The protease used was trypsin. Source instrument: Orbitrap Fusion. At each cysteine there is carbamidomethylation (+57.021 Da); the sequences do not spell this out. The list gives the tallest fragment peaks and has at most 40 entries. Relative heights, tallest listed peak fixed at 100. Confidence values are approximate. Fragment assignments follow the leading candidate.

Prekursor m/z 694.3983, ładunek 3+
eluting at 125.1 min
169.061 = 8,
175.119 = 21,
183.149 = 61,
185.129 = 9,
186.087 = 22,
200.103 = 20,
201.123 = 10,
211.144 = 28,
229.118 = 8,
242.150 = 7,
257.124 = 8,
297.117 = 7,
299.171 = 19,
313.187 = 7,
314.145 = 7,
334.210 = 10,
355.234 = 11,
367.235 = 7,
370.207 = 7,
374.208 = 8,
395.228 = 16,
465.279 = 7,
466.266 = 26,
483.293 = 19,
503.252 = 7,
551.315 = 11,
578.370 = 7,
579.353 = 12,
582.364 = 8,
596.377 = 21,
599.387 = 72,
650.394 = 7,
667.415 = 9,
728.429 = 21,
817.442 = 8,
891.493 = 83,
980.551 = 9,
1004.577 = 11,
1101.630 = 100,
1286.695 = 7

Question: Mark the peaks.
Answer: b(2)-NH3 at 169.061 | y(1) at 175.119 | PI-CO internal at 183.149 | LA internal at 185.129 | b(2) at 186.087 | AQ internal at 200.103 | PI internal at 211.144 | AQG internal at 257.124 | b(3) at 299.171 | LAQ internal at 313.187 | QGQ internal at 314.145 | GLLA internal at 355.234 | LAQG internal at 370.207 | PIY internal at 374.208 | b(4)-NH3 at 395.228 | b(5)-H2O at 465.279 | b(5)-NH3 at 466.266 | b(5) at 483.293 | PIYE internal at 503.252 | y(9)++ at 551.315 | b(6)-H2O at 578.370 | b(6)-NH3 at 579.353 | y(5)-NH3 at 582.364 | b(6) at 596.377 | y(5) at 599.387 | b(7) at 667.415 | y(6) at 728.429 | y(7) at 891.493 | b(10) at 980.551 | y(8) at 1004.577 | y(9) at 1101.630

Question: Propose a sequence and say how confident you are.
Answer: QGLLALAQGQPIYEPLTLR
Estimated confidence: confident, 99%

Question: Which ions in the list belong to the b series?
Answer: b2, b3, b5, b6, b7 and b10.

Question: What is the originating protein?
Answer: Manganese ABC transporter, permease protein (sitC, Q5LN48, Ruegeria pomeroyi), residues 305 to 323.

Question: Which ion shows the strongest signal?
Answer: m/z 1101.630 is assigned as y(9), that is, the last 9 residues (PIYEPLTLR), charge 1+.